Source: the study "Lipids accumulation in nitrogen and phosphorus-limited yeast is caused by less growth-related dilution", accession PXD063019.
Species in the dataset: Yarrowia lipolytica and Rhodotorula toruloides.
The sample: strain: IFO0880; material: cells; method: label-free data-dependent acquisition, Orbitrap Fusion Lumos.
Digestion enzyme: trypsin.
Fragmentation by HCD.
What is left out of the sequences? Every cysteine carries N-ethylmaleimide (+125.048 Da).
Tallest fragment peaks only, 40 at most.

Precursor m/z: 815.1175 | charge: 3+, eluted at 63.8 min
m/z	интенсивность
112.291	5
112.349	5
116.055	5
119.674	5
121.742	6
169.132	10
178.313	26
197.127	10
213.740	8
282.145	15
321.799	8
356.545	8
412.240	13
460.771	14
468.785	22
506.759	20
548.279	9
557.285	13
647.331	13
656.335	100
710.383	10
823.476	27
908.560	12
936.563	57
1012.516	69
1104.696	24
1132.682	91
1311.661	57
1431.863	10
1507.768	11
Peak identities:
y8 1012.516
y8^2 506.759
y9^2 +T 557.285
y11 +PT 1311.661
y11^2 656.335
b8 823.476
b8^2 412.240
b9 +L 936.563
b9^2 468.785
b11 +PV 1132.682
y9-18^2 548.279
y11-18^2 647.331
a9 908.560
int(PV-28) 169.132
int(PV) 197.127
Match: SRPAQLLGLPVPTTPQQQQQQK [0.60] / something else [0.40]